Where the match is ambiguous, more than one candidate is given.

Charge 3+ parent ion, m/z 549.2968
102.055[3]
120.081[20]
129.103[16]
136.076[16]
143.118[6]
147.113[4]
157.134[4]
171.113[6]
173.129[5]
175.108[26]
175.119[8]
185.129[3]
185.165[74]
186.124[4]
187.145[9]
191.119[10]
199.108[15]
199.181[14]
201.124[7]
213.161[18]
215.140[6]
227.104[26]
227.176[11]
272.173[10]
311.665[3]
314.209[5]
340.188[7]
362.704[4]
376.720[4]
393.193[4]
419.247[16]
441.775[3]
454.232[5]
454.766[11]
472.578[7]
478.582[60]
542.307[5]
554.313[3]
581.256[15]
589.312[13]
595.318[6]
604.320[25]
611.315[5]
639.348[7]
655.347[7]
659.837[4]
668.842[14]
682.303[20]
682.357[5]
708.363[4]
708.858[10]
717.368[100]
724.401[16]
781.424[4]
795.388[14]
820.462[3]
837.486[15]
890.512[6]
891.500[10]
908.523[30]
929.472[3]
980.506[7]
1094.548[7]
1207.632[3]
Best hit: VIPELNGKLTGMSMR, almost certain
Explained intensity: 58% | Bond coverage: 10 of 14 | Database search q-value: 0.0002 | Measured neutral mass: 1644.869 Da
Peak labels: 102.055 is imm E | 175.119 is y1 | 185.165 is a2 | 186.124 is int GK | 187.145 is int LT-CO | 199.108 is int PE-CO | 213.161 is b2 | 215.140 is int LT | 227.104 is int PE | 340.188 is int IPE | 393.193 is y3 | 454.232 is int PELN | 478.582 is y13+++ | 581.256 is y5 | 595.318 is y11-H2O++ | 604.320 is y11++ | 639.348 is int PELNGK | 659.837 is y12-H2O++ | 668.842 is y12++ | 682.303 is y6 | 708.363 is y13-H2O++ | 708.858 is y13-NH3++ | 717.368 is y13++ | 795.388 is y7 | 980.506 is y9 | 1094.548 is y10 | 1207.632 is y11

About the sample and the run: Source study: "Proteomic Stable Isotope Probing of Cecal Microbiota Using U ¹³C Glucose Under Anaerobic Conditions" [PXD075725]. Experimental condition: organism: mouse cecal microbiota; treatment: 100% U-13C glucose labelling; medium: deoxygenated M9 medium with 0.3 g/L sodium thioglycolate; setting: anaerobic incubation. The protease used was trypsin. Acquisition: HCD on Orbitrap Fusion Lumos.